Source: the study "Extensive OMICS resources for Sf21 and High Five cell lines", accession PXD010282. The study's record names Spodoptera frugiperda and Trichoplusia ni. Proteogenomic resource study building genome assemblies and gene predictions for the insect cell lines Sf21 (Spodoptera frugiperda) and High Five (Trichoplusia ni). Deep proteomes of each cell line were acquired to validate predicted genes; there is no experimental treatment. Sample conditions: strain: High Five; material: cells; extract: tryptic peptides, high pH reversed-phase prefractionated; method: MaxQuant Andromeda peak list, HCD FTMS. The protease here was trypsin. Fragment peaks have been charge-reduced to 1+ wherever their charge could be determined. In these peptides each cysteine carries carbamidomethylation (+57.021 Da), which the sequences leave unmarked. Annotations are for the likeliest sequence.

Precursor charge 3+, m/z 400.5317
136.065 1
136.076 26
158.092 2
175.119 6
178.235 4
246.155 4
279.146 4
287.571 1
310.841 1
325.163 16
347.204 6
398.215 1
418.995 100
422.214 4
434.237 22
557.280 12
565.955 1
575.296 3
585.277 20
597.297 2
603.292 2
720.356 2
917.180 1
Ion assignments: 136.076: immonium Y, 158.092: y1-NH3, 175.119: y1, 246.155: y2, 325.163: b3-H2O, 347.204: y3, 422.214: b4-H2O, 434.237: y4, 575.296: a5, 585.277: b5-H2O, 597.297: y5, 603.292: b5
Best candidate: EGRPYYSTAR - 99%
Chemical formula: C52H78N16O17
Precursor mass error: +0.2 ppm
Intensity explained: 47%
Cleavages seen: 5 of 9
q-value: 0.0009